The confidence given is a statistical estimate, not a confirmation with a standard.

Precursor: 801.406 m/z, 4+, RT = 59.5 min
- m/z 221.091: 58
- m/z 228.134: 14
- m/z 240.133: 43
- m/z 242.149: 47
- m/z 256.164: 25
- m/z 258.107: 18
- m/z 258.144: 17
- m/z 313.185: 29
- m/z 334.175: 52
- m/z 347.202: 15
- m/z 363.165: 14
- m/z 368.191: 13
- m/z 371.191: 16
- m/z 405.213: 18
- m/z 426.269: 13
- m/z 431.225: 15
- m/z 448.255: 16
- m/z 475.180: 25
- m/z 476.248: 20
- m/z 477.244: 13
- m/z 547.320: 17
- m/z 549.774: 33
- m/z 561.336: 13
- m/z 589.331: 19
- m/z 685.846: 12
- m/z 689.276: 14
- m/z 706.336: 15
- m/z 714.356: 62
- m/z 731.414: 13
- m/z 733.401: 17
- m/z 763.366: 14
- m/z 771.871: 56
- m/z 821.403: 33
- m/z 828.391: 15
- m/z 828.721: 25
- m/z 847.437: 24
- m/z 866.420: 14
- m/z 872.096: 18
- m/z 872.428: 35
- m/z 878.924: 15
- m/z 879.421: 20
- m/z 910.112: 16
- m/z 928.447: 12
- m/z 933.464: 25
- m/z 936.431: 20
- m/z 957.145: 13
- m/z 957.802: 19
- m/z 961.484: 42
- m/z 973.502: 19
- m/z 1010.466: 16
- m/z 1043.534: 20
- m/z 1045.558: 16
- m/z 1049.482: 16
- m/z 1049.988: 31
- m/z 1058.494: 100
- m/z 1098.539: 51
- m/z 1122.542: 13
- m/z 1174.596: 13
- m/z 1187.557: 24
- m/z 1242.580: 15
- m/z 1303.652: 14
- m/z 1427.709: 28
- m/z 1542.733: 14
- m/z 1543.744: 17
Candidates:
1. YGLAALLQEKPFDDVN[+0.9840]GSGKHNNWSIATR (confidence 0.99)
Chemical formula: C142H216N40O45; Matched intensity: 79%; Backbone bonds with an ion: 19 of 28; Protein: GLNA, glutamine synthase (GLNA, B7G6Q6); Residues: 331-359; Neutral mass: 3201.595 Da; Residues whose order the peaks leave open: Y1-G2, L7-E9, P11-F12, S18-K20, S25-I26, A27-R29
Peak annotations: 221.091 -> b2, 240.133 -> internal EK-H2O, 242.149 -> internal LQ, 256.164 -> internal LAA, 258.107 -> internal QE, 258.144 -> internal EK, 313.185 -> internal GLAA, 334.175 -> b3, 347.202 -> y3, 371.191 -> internal LQE, 405.213 -> b4, 426.269 -> internal ALLQ, 448.255 -> a5, 475.180 -> internal PFDD, 476.248 -> b5, 547.320 -> y5, 549.774 -> y9^2, 561.336 -> a6, 589.331 -> b6, 685.846 -> y12^2, 689.276 -> internal PFDDVN[+0.9840], 714.356 -> y13^2, 733.401 -> y6, 763.366 -> y14-NH3^2, 771.871 -> y14^2, 821.403 -> y15^2, 847.437 -> y7, 872.096 -> y23^3, 872.428 -> y23^3 M+1, 878.924 -> y16^2, 879.421 -> y16^2 M+1, 933.464 -> y25^3, 936.431 -> y17^2, 957.145 -> y26^3, 961.484 -> y8, 1049.482 -> y19-H2O^2, 1049.988 -> y19-NH3^2, 1058.494 -> y19^2, 1098.539 -> y9, 1122.542 -> y20^2, 1242.580 -> y22-NH3^2, 1427.709 -> y13, 1542.733 -> y14, 1543.744 -> y14 M+1

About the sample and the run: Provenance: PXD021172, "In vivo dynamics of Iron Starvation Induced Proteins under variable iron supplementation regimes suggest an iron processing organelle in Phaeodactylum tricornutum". Sample from Phaeodactylum tricornutum. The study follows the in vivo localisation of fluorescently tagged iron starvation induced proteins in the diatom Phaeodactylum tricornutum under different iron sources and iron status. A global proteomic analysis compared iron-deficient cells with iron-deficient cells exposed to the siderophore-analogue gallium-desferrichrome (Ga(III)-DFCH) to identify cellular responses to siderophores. Recorded for this sample: material: cells. Protease used: trypsin. Mass spectrometer used: Q Exactive Plus.